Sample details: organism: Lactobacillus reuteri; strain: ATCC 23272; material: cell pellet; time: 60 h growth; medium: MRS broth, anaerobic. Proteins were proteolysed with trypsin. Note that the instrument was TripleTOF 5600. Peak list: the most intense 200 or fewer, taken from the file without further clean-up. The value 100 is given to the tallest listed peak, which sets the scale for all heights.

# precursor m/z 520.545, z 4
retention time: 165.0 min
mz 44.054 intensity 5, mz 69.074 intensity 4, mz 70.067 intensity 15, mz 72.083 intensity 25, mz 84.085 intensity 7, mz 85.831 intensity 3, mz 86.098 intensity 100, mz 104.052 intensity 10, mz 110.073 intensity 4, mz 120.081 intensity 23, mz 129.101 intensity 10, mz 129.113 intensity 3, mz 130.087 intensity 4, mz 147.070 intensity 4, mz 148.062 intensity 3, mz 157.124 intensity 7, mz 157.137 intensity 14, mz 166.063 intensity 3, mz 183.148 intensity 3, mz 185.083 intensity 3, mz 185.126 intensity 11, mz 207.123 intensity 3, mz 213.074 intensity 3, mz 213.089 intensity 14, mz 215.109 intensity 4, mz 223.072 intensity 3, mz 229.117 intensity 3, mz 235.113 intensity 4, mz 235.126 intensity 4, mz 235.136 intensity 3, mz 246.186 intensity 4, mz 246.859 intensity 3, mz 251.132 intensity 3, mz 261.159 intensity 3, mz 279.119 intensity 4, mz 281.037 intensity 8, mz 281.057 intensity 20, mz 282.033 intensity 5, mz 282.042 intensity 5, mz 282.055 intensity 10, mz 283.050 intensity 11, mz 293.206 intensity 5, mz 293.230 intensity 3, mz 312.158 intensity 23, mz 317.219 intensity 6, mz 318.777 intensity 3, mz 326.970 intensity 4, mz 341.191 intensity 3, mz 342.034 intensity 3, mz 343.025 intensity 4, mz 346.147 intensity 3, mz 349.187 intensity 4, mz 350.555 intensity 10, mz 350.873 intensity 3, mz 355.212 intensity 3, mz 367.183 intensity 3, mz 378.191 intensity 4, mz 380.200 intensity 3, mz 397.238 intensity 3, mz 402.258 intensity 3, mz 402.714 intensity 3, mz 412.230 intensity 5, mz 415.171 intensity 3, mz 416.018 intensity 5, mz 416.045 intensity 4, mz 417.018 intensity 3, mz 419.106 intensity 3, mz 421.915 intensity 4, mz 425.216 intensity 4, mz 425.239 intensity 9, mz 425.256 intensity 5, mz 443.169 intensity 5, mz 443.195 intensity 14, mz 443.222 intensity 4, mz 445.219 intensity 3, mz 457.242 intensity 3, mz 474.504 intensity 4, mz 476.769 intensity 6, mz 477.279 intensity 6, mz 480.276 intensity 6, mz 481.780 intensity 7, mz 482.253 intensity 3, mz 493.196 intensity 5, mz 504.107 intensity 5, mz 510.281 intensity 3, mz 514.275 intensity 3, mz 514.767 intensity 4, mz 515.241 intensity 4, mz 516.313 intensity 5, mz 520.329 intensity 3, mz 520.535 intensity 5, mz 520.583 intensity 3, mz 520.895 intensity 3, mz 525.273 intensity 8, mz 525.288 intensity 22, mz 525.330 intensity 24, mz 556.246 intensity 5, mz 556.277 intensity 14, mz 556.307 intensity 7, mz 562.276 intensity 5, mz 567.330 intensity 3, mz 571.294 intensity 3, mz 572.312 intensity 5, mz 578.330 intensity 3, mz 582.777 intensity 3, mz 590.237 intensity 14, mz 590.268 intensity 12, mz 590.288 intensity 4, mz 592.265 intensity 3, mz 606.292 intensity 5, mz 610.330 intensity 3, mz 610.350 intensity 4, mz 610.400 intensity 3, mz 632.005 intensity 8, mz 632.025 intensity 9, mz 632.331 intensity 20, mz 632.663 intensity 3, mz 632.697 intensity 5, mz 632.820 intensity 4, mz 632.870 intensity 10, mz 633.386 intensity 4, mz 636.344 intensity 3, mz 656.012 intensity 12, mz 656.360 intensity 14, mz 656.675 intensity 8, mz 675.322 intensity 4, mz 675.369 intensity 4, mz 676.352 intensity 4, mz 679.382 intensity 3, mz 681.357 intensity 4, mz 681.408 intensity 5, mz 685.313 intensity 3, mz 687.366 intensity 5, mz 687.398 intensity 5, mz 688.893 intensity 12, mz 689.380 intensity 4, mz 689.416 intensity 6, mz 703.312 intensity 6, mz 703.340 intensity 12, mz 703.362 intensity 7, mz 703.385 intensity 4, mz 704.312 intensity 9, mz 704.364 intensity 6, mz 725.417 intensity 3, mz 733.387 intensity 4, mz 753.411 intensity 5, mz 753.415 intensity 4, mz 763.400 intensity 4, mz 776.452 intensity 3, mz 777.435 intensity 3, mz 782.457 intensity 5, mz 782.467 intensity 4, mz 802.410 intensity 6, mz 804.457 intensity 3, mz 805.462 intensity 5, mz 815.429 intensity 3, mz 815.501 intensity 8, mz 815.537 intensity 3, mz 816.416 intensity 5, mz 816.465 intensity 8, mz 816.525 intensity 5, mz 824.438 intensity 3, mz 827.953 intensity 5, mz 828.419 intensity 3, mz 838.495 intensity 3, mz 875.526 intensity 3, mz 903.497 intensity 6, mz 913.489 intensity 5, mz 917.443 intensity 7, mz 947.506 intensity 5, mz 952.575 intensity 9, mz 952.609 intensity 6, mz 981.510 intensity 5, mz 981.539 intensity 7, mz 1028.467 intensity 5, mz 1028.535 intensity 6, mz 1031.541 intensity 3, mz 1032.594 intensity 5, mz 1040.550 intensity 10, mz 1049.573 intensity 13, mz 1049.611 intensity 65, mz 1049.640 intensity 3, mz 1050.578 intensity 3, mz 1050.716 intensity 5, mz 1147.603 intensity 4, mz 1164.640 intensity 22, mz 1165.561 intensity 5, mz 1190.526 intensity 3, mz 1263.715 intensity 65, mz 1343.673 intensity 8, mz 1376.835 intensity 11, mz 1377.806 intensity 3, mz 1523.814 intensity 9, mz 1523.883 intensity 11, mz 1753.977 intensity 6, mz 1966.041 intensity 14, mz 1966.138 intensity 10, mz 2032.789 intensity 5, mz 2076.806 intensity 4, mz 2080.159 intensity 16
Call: IPDVMFIVDPHKEQIAVK
ID confidence: 99%
PTMs: none; Calculated monoisotopic mass: 2078.1234 Da; Bond coverage: 13 of 17; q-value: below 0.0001; Protein: Small ribosomal subunit protein uS2 (rpsB, A5VJC5); Location: 157-174; Taxon: Limosilactobacillus reuteri; Residues the ladder does not order: P2-D3, E13-I15, V17-K18
Assigned peaks: 246.19 = y2+; 317.22 = y3+; 687.40 = y6+; 815.50 = y7+; 952.58 = y8+; 476.77 = y8++; 1049.61 = y9+; 525.29 = y9++; 350.56 = y9+++; 1164.64 = y10+; 1263.72 = y11+; 421.92 = y11+++; 1376.84 = y12+; 688.89 = y12++; 1523.88 = y13+; 827.95 = y14++; 1753.98 = y15+; 1966.04 = y17+; 656.01 = y17+++; 425.24 = b4+; 556.28 = b5+; 703.34 = b6+; 816.42 = b7+; 632.82 = b11++; 129.10 = y1-H2O+; 130.09 = y1-NH3+; 1032.59 = y9-NH3+; 516.31 = y9-H2O++; 1147.60 = y10-NH3+; 753.41 = y13-H2O++; 685.31 = b6-H2O+; 183.15 = a2+; 397.24 = a4+; 520.54 = precursor++++; 157.14 = internal-IA-CO; 185.13 = internal-IA; 213.09 = internal-PD; 261.16 = internal-FI; 279.12 = internal-MF; 312.16 = internal-PDV; 346.15 = internal-DVM; 443.20 = internal-PDVM; 590.27 = internal-PDVMF; 70.07 = immonium P; 72.08 = immonium V; 86.10 = immonium L/I; 104.05 = immonium M; 110.07 = immonium H; 120.08 = immonium F; 477.28 = y8++ 13C